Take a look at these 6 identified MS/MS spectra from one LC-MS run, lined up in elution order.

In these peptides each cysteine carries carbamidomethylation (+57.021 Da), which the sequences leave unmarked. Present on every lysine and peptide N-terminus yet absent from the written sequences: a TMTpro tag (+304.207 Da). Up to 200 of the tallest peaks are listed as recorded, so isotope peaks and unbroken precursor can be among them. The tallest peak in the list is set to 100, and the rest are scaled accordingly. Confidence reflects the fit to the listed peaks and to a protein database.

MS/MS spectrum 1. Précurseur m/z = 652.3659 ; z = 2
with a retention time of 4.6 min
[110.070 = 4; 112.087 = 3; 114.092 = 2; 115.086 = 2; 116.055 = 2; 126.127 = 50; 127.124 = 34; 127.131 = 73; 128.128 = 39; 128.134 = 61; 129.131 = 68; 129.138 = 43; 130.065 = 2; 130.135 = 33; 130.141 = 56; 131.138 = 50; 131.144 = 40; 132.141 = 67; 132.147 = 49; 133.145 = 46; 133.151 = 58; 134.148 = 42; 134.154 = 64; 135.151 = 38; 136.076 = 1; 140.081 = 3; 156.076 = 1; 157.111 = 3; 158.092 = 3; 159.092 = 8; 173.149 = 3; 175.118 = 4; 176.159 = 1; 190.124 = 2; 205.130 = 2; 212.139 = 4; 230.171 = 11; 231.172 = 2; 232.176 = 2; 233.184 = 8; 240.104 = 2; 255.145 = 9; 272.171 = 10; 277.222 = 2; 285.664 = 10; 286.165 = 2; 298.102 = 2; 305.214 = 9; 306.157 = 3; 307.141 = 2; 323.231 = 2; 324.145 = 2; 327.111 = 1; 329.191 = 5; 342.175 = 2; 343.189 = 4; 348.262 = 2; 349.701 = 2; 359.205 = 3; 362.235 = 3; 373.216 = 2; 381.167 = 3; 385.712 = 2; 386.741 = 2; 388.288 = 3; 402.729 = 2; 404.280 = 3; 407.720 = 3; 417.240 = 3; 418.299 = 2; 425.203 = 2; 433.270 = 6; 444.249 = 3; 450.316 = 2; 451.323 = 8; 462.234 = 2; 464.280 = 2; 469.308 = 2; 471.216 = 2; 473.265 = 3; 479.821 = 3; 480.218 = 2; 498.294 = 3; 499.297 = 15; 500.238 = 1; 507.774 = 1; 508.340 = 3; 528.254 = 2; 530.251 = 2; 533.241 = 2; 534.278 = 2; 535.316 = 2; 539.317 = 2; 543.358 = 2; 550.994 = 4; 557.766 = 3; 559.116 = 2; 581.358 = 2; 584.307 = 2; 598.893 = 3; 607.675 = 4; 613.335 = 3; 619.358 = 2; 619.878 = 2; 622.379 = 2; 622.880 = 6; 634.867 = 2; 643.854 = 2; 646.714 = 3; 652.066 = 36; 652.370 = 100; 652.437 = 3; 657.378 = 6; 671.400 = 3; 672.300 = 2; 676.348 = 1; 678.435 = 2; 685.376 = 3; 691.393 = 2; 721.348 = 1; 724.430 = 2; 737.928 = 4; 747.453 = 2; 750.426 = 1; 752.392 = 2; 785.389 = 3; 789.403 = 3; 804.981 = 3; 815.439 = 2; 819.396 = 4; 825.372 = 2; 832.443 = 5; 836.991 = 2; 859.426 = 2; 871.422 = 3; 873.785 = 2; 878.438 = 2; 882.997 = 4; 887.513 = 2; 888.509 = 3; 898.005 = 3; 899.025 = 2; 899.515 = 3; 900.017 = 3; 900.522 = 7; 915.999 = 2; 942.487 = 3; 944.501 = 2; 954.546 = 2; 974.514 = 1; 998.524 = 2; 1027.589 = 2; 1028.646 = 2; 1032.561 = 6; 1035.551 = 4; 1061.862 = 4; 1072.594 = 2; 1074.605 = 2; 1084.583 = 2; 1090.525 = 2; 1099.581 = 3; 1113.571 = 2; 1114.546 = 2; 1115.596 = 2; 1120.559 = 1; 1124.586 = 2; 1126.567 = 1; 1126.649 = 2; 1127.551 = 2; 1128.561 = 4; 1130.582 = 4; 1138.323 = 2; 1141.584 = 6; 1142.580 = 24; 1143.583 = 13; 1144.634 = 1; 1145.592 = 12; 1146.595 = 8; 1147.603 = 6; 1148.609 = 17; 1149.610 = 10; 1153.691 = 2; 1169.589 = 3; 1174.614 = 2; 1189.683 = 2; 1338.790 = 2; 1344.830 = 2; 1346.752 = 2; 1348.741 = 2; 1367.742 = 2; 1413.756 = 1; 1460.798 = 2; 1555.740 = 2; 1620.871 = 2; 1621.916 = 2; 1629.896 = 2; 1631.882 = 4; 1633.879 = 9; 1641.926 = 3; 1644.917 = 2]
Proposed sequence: GHWFLSPR (99%)
Peak assignments: 127.131 reporter | 129.131 reporter | 132.141 reporter | 134.154 reporter | 128.134 reporter | 133.151 reporter | 130.141 reporter | 131.138 reporter | 126.127 reporter | 132.147 reporter | 133.145 reporter | 129.138 reporter | 134.148 reporter | 131.144 reporter | 128.128 reporter | 135.151 reporter | 127.124 reporter | 130.135 reporter | 499.297 b2 | 272.171 y2 | 305.214 intact tag | 255.145 y2-NH3 | 159.092 W immonium | 657.378 a3 | 1032.561 b6 | 832.443 b4 | 175.118 y1 | 110.070 H immonium | 473.265 b5(2+) | 362.235 b1 | 158.092 y1-NH3 | 112.087 R-NH3 immonium | 942.487 y7 | 359.205 y3 | 685.376 b3 | 407.720 b4-H2O(2+) | 471.216 int HWF | 619.358 y5 | 643.854 parent-NH3(2+) | 342.175 y3-NH3 | 507.774 b6-H2O(2+)

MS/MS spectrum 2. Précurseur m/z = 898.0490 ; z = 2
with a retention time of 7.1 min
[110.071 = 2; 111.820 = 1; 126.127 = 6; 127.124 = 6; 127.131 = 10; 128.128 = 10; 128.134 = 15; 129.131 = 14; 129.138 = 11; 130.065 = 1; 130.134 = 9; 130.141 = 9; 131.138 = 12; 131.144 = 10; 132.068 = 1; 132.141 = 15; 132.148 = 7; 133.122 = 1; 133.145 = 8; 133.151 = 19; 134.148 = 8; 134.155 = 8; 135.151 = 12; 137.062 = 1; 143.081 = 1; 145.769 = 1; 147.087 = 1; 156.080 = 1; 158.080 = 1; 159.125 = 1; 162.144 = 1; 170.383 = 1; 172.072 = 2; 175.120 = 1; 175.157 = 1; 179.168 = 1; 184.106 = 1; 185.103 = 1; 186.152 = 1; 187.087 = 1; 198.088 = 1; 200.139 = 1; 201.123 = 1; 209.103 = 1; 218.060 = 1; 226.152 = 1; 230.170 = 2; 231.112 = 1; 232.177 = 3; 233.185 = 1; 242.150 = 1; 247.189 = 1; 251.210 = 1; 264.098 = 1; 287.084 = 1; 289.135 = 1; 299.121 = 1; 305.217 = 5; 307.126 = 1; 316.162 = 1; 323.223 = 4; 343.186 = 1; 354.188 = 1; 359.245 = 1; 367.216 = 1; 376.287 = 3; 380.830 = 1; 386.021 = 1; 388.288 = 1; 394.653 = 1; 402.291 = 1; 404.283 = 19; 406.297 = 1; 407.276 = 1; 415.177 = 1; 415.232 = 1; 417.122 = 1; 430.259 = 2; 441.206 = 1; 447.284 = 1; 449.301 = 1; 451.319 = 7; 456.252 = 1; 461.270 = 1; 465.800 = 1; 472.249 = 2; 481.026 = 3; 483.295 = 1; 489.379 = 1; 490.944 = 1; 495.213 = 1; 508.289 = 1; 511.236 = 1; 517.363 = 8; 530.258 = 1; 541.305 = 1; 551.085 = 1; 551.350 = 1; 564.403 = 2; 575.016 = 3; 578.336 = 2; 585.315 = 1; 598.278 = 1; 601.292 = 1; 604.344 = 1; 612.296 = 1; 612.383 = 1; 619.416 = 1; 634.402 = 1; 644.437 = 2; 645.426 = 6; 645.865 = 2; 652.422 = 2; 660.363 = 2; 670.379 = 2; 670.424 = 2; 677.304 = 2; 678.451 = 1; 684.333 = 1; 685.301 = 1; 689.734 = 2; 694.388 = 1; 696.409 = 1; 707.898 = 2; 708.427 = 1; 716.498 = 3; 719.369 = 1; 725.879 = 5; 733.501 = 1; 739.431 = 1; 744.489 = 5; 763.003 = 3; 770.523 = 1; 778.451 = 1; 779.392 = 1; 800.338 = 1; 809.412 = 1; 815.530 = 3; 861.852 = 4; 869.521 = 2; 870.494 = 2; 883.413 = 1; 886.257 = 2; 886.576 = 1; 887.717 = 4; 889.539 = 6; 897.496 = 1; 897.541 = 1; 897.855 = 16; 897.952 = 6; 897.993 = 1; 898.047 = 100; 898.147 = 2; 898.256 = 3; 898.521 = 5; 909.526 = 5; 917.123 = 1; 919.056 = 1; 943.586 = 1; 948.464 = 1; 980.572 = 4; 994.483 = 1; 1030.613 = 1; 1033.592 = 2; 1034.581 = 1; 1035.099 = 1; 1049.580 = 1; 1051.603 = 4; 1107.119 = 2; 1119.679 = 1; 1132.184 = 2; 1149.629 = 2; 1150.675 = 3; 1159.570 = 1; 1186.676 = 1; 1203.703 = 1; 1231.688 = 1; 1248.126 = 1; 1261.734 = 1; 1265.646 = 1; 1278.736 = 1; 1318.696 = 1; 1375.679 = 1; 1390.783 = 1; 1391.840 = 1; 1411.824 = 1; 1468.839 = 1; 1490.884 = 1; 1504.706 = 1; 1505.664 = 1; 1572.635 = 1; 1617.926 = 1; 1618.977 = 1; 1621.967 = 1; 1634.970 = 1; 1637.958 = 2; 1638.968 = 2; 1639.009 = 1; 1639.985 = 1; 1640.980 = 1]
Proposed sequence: VIQVAAGSSNLK (99%)
Peak assignments: 898.047 parent(2+) | 404.283 b1 | 133.151 reporter | 132.141 reporter | 128.134 reporter | 129.131 reporter | 131.138 reporter | 135.151 reporter | 129.138 reporter | 128.128 reporter | 131.144 reporter | 127.131 reporter | 130.134 reporter | 130.141 reporter | 134.155 reporter | 517.363 b2 | 133.145 reporter | 134.148 reporter | 132.148 reporter | 451.319 y1 | 889.539 parent-NH3(2+) | 127.124 reporter | 126.127 reporter | 645.426 b3 | 744.489 b4 | 909.526 y6 | 1051.603 y8 | 980.572 y7 | 376.287 a1 | 1150.675 y9 | 716.498 a4 | 815.530 b5 | 564.403 y2 | 1033.592 y8-H2O | 1034.581 y8-NH3 | 242.150 int VAA | 886.576 b6 | 696.409 y11(2+) | 1391.840 y11 | 1030.613 b8 | 489.379 a2 | 678.451 y3 | 943.586 b7 | 1231.688 b10 | 1203.703 a10 | 1278.736 y10

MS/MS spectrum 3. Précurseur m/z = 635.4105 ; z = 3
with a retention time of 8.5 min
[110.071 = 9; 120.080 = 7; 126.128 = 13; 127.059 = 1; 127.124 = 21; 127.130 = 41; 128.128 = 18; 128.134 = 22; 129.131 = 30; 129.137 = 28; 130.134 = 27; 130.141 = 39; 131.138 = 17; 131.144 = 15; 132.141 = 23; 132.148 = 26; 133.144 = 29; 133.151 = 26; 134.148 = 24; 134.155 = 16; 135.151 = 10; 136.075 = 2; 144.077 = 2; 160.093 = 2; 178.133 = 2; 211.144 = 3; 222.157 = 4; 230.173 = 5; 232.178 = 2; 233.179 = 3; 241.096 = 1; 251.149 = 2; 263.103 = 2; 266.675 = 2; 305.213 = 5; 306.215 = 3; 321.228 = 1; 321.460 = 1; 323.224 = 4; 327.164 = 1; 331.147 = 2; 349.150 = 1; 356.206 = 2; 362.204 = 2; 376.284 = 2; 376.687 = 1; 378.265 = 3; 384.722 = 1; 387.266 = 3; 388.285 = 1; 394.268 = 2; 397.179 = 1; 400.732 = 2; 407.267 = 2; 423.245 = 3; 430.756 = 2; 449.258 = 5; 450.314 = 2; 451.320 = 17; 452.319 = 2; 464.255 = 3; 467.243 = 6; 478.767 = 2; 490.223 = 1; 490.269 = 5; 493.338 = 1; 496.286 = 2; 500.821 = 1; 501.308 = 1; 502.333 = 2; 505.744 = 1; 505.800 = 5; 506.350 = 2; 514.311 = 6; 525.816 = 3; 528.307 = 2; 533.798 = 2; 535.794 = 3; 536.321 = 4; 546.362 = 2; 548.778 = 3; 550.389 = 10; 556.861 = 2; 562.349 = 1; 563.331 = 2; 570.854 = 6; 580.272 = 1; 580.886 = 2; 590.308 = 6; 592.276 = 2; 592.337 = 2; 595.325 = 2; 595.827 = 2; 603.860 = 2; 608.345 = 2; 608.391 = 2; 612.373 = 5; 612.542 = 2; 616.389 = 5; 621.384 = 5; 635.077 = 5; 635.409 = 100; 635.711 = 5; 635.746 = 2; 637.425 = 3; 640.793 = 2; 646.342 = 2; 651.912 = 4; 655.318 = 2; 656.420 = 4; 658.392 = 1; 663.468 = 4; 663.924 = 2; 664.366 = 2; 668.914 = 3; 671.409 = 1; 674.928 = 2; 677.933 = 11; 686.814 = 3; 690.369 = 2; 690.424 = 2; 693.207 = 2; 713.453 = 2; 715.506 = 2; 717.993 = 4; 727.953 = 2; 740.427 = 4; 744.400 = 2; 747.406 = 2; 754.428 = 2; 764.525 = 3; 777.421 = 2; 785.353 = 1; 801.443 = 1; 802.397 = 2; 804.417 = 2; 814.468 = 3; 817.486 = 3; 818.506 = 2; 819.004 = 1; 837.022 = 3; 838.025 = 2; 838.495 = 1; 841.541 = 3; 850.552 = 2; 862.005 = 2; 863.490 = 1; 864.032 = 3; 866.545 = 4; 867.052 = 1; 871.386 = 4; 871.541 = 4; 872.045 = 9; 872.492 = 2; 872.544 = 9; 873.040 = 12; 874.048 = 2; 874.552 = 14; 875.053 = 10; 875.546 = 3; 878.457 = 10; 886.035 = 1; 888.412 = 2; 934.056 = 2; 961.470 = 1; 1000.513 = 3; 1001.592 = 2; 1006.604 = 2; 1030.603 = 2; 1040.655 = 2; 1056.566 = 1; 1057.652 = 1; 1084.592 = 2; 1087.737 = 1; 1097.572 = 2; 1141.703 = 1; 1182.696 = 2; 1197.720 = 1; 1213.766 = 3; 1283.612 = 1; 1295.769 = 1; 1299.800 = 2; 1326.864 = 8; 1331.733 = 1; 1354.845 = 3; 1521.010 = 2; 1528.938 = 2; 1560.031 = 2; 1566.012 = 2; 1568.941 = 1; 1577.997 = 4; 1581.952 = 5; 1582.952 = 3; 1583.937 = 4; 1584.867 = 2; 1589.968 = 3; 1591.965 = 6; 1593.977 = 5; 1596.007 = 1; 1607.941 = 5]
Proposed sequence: VQREPLLTLVK (98%)
Peak assignments: 635.409 parent(3+) | 127.130 reporter | 130.141 reporter | 129.131 reporter | 133.144 reporter | 129.137 reporter | 130.134 reporter | 132.148 reporter | 133.151 reporter | 134.148 reporter | 132.141 reporter | 128.134 reporter | 127.124 reporter | 128.128 reporter | 451.320 y1 | 131.138 reporter | 134.155 reporter | 131.144 reporter | 126.128 reporter | 677.933 b9(2+) | 135.151 reporter | 550.389 y2 | 514.311 b6(2+) | 570.854 b7(2+) | 621.384 b8(2+) | 612.373 b8-H2O(2+) | 505.800 b6-NH3(2+) | 305.213 intact tag | 449.258 b5-NH3(2+) | 663.468 y3 | 668.914 b9-H2O(2+) | 637.425 int PLLTLV | 1354.845 b9 | 817.486 b4 | 764.525 y4 | 400.732 b4-NH3(2+) | 376.284 a1 | 496.286 int REPL | 635.746 parent(3+)+i | 1087.737 y7 | 562.349 b7-NH3(2+) | 671.409 b3-NH3

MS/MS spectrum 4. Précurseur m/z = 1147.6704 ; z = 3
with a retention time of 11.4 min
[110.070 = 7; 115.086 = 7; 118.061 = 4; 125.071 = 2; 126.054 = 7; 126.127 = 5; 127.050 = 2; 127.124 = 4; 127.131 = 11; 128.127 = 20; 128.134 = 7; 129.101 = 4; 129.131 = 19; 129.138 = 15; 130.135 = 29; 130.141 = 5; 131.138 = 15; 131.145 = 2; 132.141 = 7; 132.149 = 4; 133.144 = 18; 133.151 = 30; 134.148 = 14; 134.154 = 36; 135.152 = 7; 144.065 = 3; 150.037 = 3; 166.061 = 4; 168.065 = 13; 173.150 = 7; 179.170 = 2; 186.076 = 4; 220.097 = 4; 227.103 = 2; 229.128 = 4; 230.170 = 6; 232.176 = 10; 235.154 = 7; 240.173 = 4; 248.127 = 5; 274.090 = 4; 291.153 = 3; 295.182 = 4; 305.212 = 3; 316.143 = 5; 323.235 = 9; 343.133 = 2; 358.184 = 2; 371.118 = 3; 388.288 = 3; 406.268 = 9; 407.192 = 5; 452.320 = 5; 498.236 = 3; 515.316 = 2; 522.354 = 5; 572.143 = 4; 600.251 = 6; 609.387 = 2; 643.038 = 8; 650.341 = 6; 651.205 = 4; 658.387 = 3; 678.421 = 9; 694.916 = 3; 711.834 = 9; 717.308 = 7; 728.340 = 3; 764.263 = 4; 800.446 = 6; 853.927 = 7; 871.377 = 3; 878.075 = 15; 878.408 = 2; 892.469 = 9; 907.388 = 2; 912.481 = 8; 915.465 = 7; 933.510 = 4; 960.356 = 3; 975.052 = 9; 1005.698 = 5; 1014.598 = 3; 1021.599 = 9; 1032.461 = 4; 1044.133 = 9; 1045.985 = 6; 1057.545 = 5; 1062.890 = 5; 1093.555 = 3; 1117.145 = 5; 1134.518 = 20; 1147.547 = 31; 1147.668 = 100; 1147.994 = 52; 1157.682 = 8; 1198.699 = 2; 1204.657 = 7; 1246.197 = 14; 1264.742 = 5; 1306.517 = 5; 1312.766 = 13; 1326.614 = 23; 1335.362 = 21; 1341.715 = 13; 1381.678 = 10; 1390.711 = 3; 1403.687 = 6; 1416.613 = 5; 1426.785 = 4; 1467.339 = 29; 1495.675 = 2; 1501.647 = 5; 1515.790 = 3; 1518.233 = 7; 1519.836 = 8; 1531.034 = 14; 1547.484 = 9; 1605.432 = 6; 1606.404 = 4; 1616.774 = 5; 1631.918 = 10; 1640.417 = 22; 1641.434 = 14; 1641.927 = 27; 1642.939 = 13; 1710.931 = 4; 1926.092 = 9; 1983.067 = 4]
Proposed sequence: TKPVTGNLRPEEALQALTIYEGK (90%)
Peak assignments: 1147.668 parent(3+) | 1147.994 parent(3+)+i | 134.154 reporter | 133.151 reporter | 1467.339 b21(2+) | 130.135 reporter | 128.127 reporter | 129.131 reporter | 133.144 reporter | 131.138 reporter | 129.138 reporter | 134.148 reporter | 1312.766 b19-NH3(2+) | 127.131 reporter | 406.268 b1 | 1157.682 b16(2+) | 135.152 reporter | 128.134 reporter | 132.141 reporter | 800.446 y4 | 126.127 reporter | 130.141 reporter | 1264.742 b18(2+) | 132.149 reporter | 127.124 reporter | 933.510 y14(2+) | 1014.598 y6 | 131.145 reporter | 1198.699 y8

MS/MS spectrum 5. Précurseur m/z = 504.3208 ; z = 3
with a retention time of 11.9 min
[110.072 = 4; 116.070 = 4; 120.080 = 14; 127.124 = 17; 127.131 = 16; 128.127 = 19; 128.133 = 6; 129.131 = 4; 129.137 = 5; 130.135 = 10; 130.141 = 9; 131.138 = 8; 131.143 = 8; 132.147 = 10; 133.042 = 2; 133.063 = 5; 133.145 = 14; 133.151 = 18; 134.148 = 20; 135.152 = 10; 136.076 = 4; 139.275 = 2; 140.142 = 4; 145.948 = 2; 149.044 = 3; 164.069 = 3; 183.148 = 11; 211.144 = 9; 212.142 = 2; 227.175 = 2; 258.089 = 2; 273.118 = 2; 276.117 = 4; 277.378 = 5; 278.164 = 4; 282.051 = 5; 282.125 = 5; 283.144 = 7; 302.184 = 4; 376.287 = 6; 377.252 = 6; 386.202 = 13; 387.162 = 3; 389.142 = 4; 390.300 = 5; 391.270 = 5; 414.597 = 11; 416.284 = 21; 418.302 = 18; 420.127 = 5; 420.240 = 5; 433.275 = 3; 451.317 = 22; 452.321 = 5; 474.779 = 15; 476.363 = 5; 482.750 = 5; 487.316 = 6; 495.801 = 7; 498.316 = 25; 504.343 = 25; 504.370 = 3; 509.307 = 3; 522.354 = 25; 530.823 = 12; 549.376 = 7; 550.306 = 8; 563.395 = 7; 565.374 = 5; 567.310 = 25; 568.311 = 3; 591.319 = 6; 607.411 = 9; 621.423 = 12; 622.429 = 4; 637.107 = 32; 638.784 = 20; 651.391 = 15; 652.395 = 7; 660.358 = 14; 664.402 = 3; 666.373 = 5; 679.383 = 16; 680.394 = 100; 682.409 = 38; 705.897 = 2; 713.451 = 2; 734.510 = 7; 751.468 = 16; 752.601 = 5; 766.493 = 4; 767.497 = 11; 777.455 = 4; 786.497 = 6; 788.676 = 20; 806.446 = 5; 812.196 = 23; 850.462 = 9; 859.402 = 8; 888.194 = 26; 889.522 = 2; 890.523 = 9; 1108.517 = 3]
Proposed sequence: DFLPLVAK (99%)
Peak assignments: 680.394 b3 | 522.354 y2 | 498.316 parent-H2O(3+) | 567.310 b2 | 504.343 y2-H2O | 451.317 y1 | 416.284 y5(2+) | 134.148 reporter | 128.127 reporter | 133.151 reporter | 127.124 reporter | 127.131 reporter | 120.080 F immonium | 133.145 reporter | 621.423 y3 | 130.135 reporter | 132.147 reporter | 135.152 reporter | 890.523 b5 | 130.141 reporter | 131.138 reporter | 131.143 reporter | 734.510 y4 | 128.133 reporter | 452.321 y1+i | 129.137 reporter | 420.240 b1 | 777.455 b4 | 129.131 reporter | 622.429 y3+i | 568.311 b2+i

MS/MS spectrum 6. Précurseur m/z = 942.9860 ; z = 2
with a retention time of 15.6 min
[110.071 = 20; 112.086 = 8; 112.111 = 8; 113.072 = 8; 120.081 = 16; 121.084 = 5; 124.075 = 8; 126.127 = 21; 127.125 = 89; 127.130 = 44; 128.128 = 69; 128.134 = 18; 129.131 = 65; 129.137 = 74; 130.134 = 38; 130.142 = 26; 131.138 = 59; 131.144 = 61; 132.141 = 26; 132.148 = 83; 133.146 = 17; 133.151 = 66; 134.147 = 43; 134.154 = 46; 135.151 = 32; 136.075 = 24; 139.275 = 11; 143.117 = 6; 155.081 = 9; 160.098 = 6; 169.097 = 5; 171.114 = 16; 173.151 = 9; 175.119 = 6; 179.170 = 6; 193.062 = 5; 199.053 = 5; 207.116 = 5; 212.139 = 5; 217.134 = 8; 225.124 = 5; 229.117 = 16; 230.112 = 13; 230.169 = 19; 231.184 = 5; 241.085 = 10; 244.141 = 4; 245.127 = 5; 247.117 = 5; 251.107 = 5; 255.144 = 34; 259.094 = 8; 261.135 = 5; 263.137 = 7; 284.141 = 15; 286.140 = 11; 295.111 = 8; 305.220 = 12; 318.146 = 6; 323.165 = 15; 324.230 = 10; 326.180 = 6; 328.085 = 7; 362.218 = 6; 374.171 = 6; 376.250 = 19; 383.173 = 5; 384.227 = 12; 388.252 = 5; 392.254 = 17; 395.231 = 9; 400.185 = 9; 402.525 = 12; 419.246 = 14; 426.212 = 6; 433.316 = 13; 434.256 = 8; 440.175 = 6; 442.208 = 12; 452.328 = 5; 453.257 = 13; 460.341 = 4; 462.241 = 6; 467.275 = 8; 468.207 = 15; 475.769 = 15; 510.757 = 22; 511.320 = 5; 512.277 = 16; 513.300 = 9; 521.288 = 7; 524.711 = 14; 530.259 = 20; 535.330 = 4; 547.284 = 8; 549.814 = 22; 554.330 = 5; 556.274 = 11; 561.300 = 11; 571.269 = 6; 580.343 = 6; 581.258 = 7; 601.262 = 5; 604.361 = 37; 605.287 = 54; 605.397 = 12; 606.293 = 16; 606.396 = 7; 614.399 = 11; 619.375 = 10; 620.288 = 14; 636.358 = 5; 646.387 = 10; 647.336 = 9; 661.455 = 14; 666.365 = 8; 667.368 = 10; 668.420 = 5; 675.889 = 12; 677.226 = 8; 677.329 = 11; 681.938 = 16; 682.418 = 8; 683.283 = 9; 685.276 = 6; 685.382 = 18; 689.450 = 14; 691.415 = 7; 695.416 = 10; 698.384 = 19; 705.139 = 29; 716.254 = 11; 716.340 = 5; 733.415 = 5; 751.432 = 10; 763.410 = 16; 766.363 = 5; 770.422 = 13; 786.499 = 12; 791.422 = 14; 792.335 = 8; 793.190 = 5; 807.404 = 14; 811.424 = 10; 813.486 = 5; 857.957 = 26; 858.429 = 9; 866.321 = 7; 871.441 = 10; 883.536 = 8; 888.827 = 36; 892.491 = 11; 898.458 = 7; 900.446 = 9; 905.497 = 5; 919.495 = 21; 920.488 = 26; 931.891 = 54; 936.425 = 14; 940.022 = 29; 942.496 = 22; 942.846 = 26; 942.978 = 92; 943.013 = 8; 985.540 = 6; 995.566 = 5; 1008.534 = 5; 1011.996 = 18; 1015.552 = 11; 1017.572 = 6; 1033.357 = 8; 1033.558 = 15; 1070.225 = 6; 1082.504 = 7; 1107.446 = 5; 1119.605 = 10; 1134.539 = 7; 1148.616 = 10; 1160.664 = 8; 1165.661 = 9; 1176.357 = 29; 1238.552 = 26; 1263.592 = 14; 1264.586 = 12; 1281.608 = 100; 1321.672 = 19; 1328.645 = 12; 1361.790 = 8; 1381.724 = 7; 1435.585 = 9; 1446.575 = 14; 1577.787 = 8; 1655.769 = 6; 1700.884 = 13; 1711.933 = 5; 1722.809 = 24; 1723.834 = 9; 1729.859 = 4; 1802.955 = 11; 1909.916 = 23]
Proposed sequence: ALDFPGFLDMMAPR (90%)
Peak assignments: 1281.608 y11 | 127.125 reporter | 132.148 reporter | 129.137 reporter | 128.128 reporter | 133.151 reporter | 129.131 reporter | 131.144 reporter | 131.138 reporter | 605.287 y5 | 134.154 reporter | 127.130 reporter | 134.147 reporter | 130.134 reporter | 604.361 b3 | 255.144 y2-NH3 | 135.151 reporter | 130.142 reporter | 132.141 reporter | 126.127 reporter | 376.250 b1 | 128.134 reporter | 133.146 reporter | 120.081 F immonium | 606.293 y5+i | 1263.592 y11-H2O | 1264.586 y11-H2O+i | 751.432 b4 | 1165.661 b8 | 112.086 R-NH3 immonium | 1134.539 y10 | 326.180 y3-NH3 | 175.119 y1 | 733.415 b4-H2O | 905.497 b6

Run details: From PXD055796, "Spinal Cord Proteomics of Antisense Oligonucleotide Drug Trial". The sample analysed here came from Homo sapiens. Sample conditions: run type: fraction series; material: spinal cord tissue; extract: high-pH reversed-phase peptide fraction; fraction: 24. Digestion protease: trypsin. Measured on Orbitrap Astral (HCD).